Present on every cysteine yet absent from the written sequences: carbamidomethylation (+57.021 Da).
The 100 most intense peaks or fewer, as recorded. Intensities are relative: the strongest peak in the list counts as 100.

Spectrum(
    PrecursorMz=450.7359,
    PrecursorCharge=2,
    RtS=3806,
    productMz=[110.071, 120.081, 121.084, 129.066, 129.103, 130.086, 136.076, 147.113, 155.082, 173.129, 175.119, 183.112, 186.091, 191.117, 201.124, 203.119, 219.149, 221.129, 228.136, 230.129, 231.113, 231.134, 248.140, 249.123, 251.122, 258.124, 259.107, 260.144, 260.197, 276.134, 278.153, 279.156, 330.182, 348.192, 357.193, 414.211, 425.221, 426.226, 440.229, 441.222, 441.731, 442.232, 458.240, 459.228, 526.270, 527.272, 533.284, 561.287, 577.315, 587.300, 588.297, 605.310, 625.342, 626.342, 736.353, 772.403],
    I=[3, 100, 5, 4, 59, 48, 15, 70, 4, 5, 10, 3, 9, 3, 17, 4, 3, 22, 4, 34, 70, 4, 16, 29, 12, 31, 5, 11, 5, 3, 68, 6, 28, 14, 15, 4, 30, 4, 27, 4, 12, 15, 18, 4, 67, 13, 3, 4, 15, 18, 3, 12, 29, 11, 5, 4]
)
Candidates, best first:
1. QFVTFMK, 99%
Mods: none
Formula: C43H65N9O10S
Monoisotopic mass: 899.4575 Da
Precursor mass error: -0.3 ppm
Explained intensity: 80%
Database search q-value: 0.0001
Source protein: Translationally-controlled tumor protein homolog (TCTP, Q6DUX3)
Location: 86-92
Species: Solanum lycopersicum
Precursor neutral mass: 899.457 Da
Order not shown by the fragments: none
Annotated peaks: 120.081 is imm. F | 121.084 is imm. F M+1 | 129.103 is y(1)-H2O+ | 130.086 is y(1)-NH3+ | 147.113 is y(1)+ | 173.129 is int(VT-CO) | 183.112 is int(VT-H2O) | 201.124 is int(VT) | 221.129 is int(TF-CO) | 231.113 is int(TF-H2O) | 248.140 is a(2)+ | 249.123 is int(TF) | 258.124 is b(2)-H2O+ | 259.107 is b(2)-NH3+ | 260.144 is y(2)-H2O+ | 276.134 is b(2)+ | 278.153 is y(2)+ | 279.156 is y(2)+ M+1 | 330.182 is int(FVT-H2O) | 348.192 is int(FVT) | 357.193 is b(3)-H2O+ | 425.221 is y(3)+ | 426.226 is y(3)+ M+1 | 441.731 is parent-H2O++ | 458.240 is b(4)-H2O+ | 459.228 is b(4)-NH3+ | 526.270 is y(4)+ | 527.272 is y(4)+ M+1 | 605.310 is b(5)-H2O+ | 625.342 is y(5)+ | 626.342 is y(5)+ M+1 | 736.353 is b(6)-H2O+ | 772.403 is y(6)+

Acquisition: The sample was obtained from Solanum lycopersicum. Sample conditions: strain: Micro-Tom; material: stamens from 10 mm floral buds. Digestion of the proteins employed trypsin. Spectra were acquired on Q Exactive.